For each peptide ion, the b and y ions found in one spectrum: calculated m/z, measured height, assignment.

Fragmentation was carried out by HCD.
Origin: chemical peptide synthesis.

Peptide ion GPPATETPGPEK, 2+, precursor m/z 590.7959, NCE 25
147.113, 1.0 y1
155.081, 38.0 b2
252.134, 8.0 b3
323.171, 9.0 b4
424.219, 5.0 b5
513.759, 18.0 y10 2+
527.282, 12.0 y5
553.262, 3.0 b6
562.285, 10.0 y11 2+
628.330, 8.0 y6
654.309, 4.0 b7
757.373, 9.0 y7
858.420, 19.0 y8
929.457, 13.0 y9
1026.510, 100.0 y10
1034.479, 1.0 b11

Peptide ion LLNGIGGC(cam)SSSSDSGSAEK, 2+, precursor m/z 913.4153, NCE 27
147.113, 3.2 y1
227.175, 9.7 b2
276.155, 3.2 y2
341.218, 8.6 b3
347.193, 4.3 y3
398.240, 30.1 b4
434.225, 2.1 y4
491.246, 3.2 y5
511.324, 8.6 b5
568.345, 1.1 b6
578.278, 10.8 y6
658.257, 2.1 y14 2+
693.305, 5.4 y7
714.799, 4.3 y15 2+
743.310, 5.4 y16 2+
780.337, 5.4 y8
785.397, 2.1 b8
800.331, 28.0 y17 2+
856.873, 4.3 y18 2+
867.369, 9.7 y9
954.401, 8.6 y10
1041.433, 16.1 y11
1201.464, 9.7 y12
1258.485, 21.5 y13
1315.507, 100.0 y14
1428.591, 6.5 y15
1485.612, 14.0 y16
1599.655, 5.4 y17

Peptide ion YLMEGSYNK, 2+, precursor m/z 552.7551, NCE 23
261.156, 1.0 y2
277.155, 46.0 b2
408.195, 5.0 b3
414.681, 9.0 y7 2+
424.219, 2.0 y3
471.223, 2.0 y8 2+
511.251, 1.0 y4
537.238, 3.0 b4
568.273, 16.0 y5
697.315, 26.0 y6
828.356, 100.0 y7
941.440, 11.0 y8

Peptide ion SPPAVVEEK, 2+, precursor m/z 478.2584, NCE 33
147.113, 4.0 y1
185.092, 32.0 b2
276.155, 8.0 y2
282.145, 3.0 b3
353.182, 2.0 b4
386.216, 17.0 y7 2+
405.198, 7.0 y3
434.742, 31.0 y8 2+
504.266, 10.0 y4
603.335, 9.0 y5
674.372, 13.0 y6
771.425, 100.0 y7

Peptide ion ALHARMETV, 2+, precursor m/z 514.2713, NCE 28
110.071, 8.0 immonium H
118.086, 4.0 y1
185.128, 6.0 b2
219.134, 6.0 y2
322.187, 13.0 b3
340.687, 2.0 b6 2+
393.224, 2.0 b4
405.208, 12.0 b7 2+
422.211, 100.0 y7 2+
455.732, 19.0 b8 2+
478.753, 9.0 y8 2+
549.326, 2.0 b5
635.318, 5.0 y5
680.366, 2.0 b6
706.355, 24.0 y6
809.409, 6.0 b7
843.414, 19.0 y7
910.456, 3.0 b8

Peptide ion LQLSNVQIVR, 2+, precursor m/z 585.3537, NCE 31
175.119, 11.0 y1
242.150, 82.0 b2
274.187, 8.0 y2
355.234, 9.0 b3
387.271, 8.0 y3
442.266, 2.0 b4
515.330, 19.0 y4
528.812, 2.0 y9 2+
614.398, 9.0 y5
655.377, 2.0 b6
728.441, 14.0 y6
815.473, 55.0 y7
928.557, 100.0 y8
1056.616, 2.0 y9

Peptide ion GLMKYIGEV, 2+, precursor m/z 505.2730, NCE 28
118.086, 100.0 y1
171.113, 34.0 b2
247.129, 3.0 y2
302.153, 7.0 b3
304.150, 13.0 y3
417.234, 4.0 y4
420.220, 7.0 y7 2+
430.248, 7.0 b4
580.298, 8.0 y5
593.312, 30.0 b5
706.396, 42.0 b6
708.393, 42.0 y6
763.417, 51.0 b7
839.433, 92.0 y7
892.460, 87.0 b8

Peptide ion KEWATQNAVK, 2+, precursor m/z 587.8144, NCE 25
147.113, 25.0 y1
246.181, 10.0 y2
258.145, 14.0 b2
317.218, 3.0 y3
429.709, 7.0 b7 2+
431.261, 6.0 y4
444.224, 12.0 b3
459.246, 3.0 y8 2+
465.227, 13.0 b8 2+
514.762, 3.0 b9 2+
515.261, 11.0 b4
523.767, 3.0 y9 2+
559.320, 8.0 y5
616.309, 3.0 b5
660.367, 28.0 y6
731.405, 35.0 y7
744.367, 5.0 b6
858.410, 6.0 b7
917.484, 100.0 y8
929.448, 19.0 b8
1028.516, 33.0 b9
1046.526, 80.0 y9

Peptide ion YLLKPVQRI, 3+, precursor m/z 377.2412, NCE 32
277.155, 2.0 b2
288.203, 1.0 y2
306.695, 10.0 y5 2+
370.742, 8.0 y6 2+
416.262, 9.0 y3
427.285, 2.0 y7 2+
515.330, 8.0 y4
612.383, 100.0 y5
740.478, 10.0 y6
853.562, 1.0 y7